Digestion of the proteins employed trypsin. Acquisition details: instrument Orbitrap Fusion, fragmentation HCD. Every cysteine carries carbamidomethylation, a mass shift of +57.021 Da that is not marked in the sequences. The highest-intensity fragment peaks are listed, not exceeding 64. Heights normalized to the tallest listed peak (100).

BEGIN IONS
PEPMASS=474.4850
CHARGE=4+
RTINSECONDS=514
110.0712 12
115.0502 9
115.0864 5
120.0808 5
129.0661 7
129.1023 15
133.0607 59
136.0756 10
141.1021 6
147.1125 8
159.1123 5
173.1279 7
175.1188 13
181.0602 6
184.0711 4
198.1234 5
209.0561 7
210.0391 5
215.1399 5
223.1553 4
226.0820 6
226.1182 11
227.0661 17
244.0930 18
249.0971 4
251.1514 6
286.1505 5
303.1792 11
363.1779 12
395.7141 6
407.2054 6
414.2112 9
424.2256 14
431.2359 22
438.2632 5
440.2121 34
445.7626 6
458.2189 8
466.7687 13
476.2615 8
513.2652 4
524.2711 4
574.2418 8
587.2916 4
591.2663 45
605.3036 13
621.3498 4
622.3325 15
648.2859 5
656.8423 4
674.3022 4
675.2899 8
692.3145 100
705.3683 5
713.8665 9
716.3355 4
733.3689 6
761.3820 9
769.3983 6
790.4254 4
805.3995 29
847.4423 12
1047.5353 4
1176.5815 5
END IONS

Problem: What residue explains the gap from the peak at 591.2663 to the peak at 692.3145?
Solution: A gap of 101.0482 fits threonine (T), residue mass 101.0477.

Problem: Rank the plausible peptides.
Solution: DQPQHLEK[GG]ITCQQR, firm

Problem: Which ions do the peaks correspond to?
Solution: 110.0712 [imm H]; 175.1188 [y1]; 198.1234 [int(QP-CO)]; 215.1399 [int(IT)]; 223.1553 [int(HL-CO)]; 226.0820 [b2-H2O]; 226.1182 [int(QP)]; 227.0661 [b2-NH3]; 244.0930 [b2]; 251.1514 [int(HL)]; 286.1505 [y2-NH3]; 303.1792 [y2]; 363.1779 [int(PQH)]; 414.2112 [y3-NH3]; 431.2359 [y3]; 476.2615 [int(PQHL)]; 524.2711 [y7^2]; 574.2418 [y4-NH3]; 591.2663 [y4]; 605.3036 [int(PQHLE)]; 622.3325 [int(HLEK[GG])]; 674.3022 [y5-H2O]; 675.2899 [y5-NH3]; 692.3145 [y5]; 713.8665 [y10^2]; 805.3995 [y6]; 847.4423 [int(PQHLEK[GG])]; 1047.5353 [y7]; 1176.5815 [y8]

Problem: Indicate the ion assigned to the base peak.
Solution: The annotation at m/z 692.3145 is y5, which stands for the last 5 residues (TCQQR), charge 1+.